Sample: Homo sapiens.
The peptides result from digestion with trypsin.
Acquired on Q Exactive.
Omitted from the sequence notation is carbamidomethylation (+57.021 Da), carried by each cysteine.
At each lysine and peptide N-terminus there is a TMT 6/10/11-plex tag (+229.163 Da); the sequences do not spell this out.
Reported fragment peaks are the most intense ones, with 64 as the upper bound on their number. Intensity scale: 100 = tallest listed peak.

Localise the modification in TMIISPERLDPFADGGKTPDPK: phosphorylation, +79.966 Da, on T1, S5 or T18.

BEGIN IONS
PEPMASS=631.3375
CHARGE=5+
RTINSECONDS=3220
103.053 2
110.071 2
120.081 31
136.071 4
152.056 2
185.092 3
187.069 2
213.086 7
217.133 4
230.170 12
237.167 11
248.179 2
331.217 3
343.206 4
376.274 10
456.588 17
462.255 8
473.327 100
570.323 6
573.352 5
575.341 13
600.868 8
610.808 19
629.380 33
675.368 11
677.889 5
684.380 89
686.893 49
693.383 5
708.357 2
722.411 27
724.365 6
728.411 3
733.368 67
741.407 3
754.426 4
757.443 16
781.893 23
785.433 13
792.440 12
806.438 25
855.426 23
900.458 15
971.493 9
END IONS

Localized to S5: TMIIS[+79.9663]PERLDPFADGGKTPDPK. Checked against b1 at 331.217, b2 at 462.255 and b3 at 575.341: S5 fits, no fit for T1. Fits S5, not T18: y8++ at 629.380, y9++ at 686.893 and b10++ at 733.368.

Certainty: 99%
Annotated peaks: y1 = 376.274, y2 = 473.327, y2++ = 237.167, y4++ = 343.206, y7++ = 600.868, y8++ = 629.380, y9++ = 686.893, y10++ = 722.411, b1 = 331.217, b2 = 462.255, b3 = 575.341, b5 = 855.426, b10++ = 733.368, b11++ = 781.893, y9-H2O++ = 677.889, b5-H3PO4 = 757.443, b8-H3PO4++ = 570.323, b10-H3PO4++ = 684.380, b10-H2O++ = 724.365, b12-H3PO4++ = 806.438, int. DP-CO = 185.092, int. AD = 187.069, int. DP = 213.086, int. GGKT = 573.352, immonium F = 120.081, tag ion = 230.170